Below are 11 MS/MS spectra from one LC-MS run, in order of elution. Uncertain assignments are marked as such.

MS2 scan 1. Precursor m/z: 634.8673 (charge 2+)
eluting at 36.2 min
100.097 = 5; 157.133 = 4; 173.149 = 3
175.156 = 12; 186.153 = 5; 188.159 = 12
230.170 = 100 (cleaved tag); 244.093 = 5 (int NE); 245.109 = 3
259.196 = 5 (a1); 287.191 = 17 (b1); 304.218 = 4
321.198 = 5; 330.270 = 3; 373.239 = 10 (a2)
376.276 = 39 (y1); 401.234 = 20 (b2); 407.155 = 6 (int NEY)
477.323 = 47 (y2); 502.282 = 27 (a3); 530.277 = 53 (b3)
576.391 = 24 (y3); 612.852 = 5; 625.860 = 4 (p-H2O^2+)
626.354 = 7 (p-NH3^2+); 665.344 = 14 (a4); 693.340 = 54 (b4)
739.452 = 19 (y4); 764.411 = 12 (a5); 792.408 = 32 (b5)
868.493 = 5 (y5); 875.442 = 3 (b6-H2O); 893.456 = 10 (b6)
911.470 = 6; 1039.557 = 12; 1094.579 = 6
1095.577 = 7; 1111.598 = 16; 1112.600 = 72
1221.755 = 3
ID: [TMT6plex]-GNEYVTK[TMT6plex] (very strong)
PTMs: a TMT 6/10/11-plex tag on the N-terminus and a TMT 6/10/11-plex tag on K7
Theoretical neutral mass: 1267.7178 Da
Explained intensity: 74%
Backbone bonds with an ion: 6 of 6
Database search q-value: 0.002

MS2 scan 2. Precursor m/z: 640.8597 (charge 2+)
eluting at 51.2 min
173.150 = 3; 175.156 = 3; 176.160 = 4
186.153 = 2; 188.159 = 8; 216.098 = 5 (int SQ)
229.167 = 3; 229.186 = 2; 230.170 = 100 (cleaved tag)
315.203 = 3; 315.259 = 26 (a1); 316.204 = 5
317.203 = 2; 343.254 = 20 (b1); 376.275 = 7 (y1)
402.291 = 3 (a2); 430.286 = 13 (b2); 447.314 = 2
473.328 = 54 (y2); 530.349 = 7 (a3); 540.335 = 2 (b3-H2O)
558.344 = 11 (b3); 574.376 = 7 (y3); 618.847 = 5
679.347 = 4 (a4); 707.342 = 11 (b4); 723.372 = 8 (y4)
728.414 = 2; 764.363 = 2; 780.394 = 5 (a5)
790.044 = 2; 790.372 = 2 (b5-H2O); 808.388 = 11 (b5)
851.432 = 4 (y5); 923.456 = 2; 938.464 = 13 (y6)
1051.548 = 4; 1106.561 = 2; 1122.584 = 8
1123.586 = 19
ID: [TMT6plex]-ISQC[Methylthio]TPK[TMT6plex] (very strong)
PTMs: a TMT 6/10/11-plex tag on the N-terminus, methylthio (MMTS) blocking on C4 and a TMT 6/10/11-plex tag on K7
Theoretical neutral mass: 1279.7034 Da
Explained intensity: 79%
Backbone bonds with an ion: 6 of 6
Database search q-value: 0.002
Protein match: Malate dehydrogenase, mitochondrial (MDH2, A0A5F9CN88)
Taxon: Oryctolagus cuniculus

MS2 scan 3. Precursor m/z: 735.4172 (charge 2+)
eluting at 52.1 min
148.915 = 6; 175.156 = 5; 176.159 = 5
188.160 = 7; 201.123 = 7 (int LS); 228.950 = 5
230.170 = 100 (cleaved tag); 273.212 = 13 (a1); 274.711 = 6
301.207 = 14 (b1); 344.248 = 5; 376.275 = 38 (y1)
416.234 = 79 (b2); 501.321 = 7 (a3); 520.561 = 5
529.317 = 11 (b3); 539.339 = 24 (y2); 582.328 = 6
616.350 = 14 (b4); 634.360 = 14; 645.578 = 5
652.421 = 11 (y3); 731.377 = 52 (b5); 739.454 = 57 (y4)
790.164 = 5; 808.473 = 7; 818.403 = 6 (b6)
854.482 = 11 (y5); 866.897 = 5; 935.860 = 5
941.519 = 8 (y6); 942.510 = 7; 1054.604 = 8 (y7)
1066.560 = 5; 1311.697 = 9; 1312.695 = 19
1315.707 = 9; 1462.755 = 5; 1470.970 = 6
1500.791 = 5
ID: [TMT6plex]-ADLSN[Deamidated]SLYK[TMT6plex] (very strong)
PTMs: a TMT 6/10/11-plex tag on the N-terminus, deamidation on N5 and a TMT 6/10/11-plex tag on K9
Theoretical neutral mass: 1468.8179 Da
Explained intensity: 74%
Backbone bonds with an ion: 8 of 8
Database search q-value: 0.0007
Protein match: Nebulette (NEBL, A0A5F9D632)
Taxon: Oryctolagus cuniculus

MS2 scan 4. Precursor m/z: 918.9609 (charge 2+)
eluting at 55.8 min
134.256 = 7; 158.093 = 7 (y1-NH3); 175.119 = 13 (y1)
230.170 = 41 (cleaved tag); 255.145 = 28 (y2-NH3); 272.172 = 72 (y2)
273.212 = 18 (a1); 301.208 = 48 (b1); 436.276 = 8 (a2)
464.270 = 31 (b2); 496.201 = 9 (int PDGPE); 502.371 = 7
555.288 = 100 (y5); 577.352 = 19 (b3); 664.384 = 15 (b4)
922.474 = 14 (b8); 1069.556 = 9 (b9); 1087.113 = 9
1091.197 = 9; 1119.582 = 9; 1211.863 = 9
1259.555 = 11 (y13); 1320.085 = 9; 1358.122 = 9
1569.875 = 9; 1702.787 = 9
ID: [TMT6plex]-AYLSSGGGFPDGPEPR at M+1 (very strong)
PTMs: a TMT 6/10/11-plex tag on the N-terminus
Theoretical neutral mass: 1834.9053 Da
Explained intensity: 84%
Backbone bonds with an ion: 9 of 15
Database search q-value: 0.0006
Protein match: ARVCF delta catenin family member (ARVCF, G1SQQ1)
Taxon: Oryctolagus cuniculus

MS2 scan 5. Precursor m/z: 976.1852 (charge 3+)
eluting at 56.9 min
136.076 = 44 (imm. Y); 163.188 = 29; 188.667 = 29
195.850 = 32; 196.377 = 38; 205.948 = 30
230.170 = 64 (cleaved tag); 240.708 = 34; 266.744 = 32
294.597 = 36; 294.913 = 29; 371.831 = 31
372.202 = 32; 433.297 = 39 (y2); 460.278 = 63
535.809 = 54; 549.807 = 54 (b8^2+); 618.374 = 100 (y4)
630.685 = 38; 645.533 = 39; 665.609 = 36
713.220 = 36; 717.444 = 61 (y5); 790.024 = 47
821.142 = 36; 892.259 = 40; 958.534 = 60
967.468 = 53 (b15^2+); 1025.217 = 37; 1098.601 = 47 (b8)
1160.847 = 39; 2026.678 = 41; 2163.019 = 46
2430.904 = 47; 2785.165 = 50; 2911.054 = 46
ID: [TMT6plex]-TSRPENAIIYNNSEDFQVGQGK[TMT6plex] at M+1 (weak)

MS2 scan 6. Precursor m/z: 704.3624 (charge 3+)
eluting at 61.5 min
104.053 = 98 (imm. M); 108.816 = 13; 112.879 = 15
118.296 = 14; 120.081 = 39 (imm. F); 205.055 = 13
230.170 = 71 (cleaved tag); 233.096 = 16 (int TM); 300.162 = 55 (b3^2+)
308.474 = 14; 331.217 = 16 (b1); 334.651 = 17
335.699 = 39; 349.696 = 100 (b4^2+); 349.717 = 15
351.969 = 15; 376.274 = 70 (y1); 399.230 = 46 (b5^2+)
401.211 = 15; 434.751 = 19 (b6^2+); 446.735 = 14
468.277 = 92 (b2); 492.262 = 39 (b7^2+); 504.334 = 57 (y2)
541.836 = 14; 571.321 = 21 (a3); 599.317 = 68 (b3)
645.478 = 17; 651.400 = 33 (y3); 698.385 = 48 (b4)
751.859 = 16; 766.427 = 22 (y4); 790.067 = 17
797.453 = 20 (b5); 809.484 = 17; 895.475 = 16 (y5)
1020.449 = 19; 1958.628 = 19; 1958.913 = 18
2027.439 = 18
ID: [TMT6plex]-THMVVADTMEDFQK[TMT6plex] at M+1 (very strong)
PTMs: a TMT 6/10/11-plex tag on the N-terminus and a TMT 6/10/11-plex tag on K14
Theoretical neutral mass: 2109.0640 Da
Explained intensity: 74%
Backbone bonds with an ion: 12 of 13
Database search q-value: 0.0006
Protein match: Bifunctional glutamate/proline--tRNA ligase (EPRS1, G1T2I4)
Taxon: Oryctolagus cuniculus

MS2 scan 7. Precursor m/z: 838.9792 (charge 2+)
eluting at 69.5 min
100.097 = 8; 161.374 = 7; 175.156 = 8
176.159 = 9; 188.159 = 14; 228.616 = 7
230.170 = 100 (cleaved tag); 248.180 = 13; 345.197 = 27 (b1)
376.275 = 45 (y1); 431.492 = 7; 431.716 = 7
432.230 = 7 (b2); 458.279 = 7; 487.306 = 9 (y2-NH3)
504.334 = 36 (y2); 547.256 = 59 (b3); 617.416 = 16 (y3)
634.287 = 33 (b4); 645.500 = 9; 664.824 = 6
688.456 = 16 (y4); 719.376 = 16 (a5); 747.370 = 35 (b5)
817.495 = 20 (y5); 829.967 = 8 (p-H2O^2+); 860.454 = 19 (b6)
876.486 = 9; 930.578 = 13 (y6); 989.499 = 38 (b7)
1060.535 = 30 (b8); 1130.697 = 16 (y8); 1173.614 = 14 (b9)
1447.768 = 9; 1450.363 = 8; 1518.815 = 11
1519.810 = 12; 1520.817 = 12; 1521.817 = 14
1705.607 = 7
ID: [TMT6plex]-N[Deamidated]SDSILEAIQK[TMT6plex] (very strong)
PTMs: a TMT 6/10/11-plex tag on the N-terminus, deamidation on N1 and a TMT 6/10/11-plex tag on K11
Theoretical neutral mass: 1675.9398 Da
Explained intensity: 75%
Backbone bonds with an ion: 10 of 10
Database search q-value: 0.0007
Protein match: NADH dehydrogenase [ubiquinone] flavoprotein 2, mitochondrial (NDUFV2, G1SY50)
Taxon: Oryctolagus cuniculus

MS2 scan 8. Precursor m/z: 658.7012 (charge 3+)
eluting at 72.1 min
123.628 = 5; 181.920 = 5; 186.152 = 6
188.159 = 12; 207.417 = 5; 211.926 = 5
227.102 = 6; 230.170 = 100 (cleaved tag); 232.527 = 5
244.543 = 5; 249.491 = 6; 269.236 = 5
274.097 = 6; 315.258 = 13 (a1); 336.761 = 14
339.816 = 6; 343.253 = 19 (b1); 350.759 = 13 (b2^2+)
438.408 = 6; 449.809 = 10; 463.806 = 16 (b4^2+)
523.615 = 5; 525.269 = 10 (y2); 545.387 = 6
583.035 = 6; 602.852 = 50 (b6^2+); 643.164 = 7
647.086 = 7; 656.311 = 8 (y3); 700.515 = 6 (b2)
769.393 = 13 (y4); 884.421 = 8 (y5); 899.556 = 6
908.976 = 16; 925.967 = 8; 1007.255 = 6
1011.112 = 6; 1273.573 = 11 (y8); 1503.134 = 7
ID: [TMT6plex]-LK[TMT6plex]PEYDIMC[Methylthio]K[TMT6plex] at M+1 (very strong)
PTMs: a TMT 6/10/11-plex tag on the N-terminus, a TMT 6/10/11-plex tag on K2, methylthio (MMTS) blocking on C9 and a TMT 6/10/11-plex tag on K10
Theoretical neutral mass: 1972.0804 Da
Explained intensity: 59%
Backbone bonds with an ion: 7 of 9
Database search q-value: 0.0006
Protein match: Obg-like ATPase 1 (OLA1, G1SJZ4)
Taxon: Oryctolagus cuniculus

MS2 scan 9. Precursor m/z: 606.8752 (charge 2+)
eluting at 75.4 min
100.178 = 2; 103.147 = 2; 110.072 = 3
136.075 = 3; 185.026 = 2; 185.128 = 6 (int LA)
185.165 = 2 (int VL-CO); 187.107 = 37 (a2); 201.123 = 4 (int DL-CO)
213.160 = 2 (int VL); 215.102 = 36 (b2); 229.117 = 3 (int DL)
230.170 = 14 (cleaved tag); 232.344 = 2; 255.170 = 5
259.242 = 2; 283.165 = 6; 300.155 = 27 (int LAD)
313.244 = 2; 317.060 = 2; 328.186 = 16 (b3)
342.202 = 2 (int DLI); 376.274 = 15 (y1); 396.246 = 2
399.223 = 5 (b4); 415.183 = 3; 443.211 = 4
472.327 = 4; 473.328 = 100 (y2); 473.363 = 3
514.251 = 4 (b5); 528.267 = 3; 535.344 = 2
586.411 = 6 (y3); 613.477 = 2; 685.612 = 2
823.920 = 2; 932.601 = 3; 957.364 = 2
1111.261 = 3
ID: DVLADLIPK[TMT6plex] (very strong)
PTMs: a TMT 6/10/11-plex tag on K9
Theoretical neutral mass: 1211.7328 Da
Explained intensity: 81%
Backbone bonds with an ion: 7 of 8
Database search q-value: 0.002
Protein match: Citrate synthase (CS, A0A5F9DU85)
Taxon: Oryctolagus cuniculus

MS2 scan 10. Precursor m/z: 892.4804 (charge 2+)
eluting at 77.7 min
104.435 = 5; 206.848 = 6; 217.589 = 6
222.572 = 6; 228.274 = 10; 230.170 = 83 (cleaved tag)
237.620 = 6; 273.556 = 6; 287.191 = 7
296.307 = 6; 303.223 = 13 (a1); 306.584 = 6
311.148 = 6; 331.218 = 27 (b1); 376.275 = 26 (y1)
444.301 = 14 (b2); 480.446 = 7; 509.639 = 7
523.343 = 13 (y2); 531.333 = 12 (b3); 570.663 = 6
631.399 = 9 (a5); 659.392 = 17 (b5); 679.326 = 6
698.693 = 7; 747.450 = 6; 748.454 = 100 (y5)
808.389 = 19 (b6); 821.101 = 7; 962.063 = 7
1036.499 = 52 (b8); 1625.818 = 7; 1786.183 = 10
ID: [TMT6plex]-TLSGAC[Methylthio]LDPGAFK[TMT6plex] (very strong)
PTMs: a TMT 6/10/11-plex tag on the N-terminus, methylthio (MMTS) blocking on C6 and a TMT 6/10/11-plex tag on K13
Theoretical neutral mass: 1782.9414 Da
Explained intensity: 73%
Backbone bonds with an ion: 8 of 12
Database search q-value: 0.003
Protein match: Electron transfer flavoprotein-ubiquinone oxidoreductase (ETFDH, U3KM78)
Taxon: Oryctolagus cuniculus

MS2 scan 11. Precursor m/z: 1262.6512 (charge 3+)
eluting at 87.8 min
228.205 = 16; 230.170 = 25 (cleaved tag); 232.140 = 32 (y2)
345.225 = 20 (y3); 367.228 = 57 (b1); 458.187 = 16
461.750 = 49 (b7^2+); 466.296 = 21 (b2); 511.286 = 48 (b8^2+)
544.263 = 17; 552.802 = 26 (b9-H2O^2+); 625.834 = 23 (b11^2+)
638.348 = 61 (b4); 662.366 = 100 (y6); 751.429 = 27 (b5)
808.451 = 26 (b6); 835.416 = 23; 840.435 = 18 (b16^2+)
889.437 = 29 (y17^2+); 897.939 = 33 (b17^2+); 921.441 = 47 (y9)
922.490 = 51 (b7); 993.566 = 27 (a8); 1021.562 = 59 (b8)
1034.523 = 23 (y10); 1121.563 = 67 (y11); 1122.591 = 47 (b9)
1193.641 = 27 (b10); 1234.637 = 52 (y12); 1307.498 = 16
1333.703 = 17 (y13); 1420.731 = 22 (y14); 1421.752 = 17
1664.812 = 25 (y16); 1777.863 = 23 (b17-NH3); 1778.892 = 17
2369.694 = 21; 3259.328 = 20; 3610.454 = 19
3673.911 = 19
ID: [TMT6plex]-HVGDLGNVTAGSN[Deamidated]GVADVLIEDSVISLSGDMSVIGR at M+2 (strong)
PTMs: a TMT 6/10/11-plex tag on the N-terminus and deamidation on N13
Theoretical neutral mass: 3782.9199 Da
Explained intensity: 84%
Backbone bonds with an ion: 23 of 35
Protein match: Superoxide dismutase [Cu-Zn] (SOD1, P09212)
Taxon: Oryctolagus cuniculus

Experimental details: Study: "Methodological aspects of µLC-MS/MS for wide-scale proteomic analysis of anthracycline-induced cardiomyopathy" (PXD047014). Sample species: Oryctolagus cuniculus. The study tests whether microflow LC-MS/MS can replace nanoflow LC-MS/MS for deep TMT-based proteomics, applied to rabbit left ventricular myocardium from severe daunorubicin-induced cardiomyopathy. Three daunorubicin-treated and three saline control rabbits were TMT-labelled, pooled, and analysed after 1D or 2D (high-pH fractionation) separation. Sample details: strain: New Zealand White; material: left ventricular myocardium; tmt channels: daunorubicin-treated and saline control, 3 animals each. The protease here was trypsin. The spectra come from Q Exactive, and fragmentation was by HCD.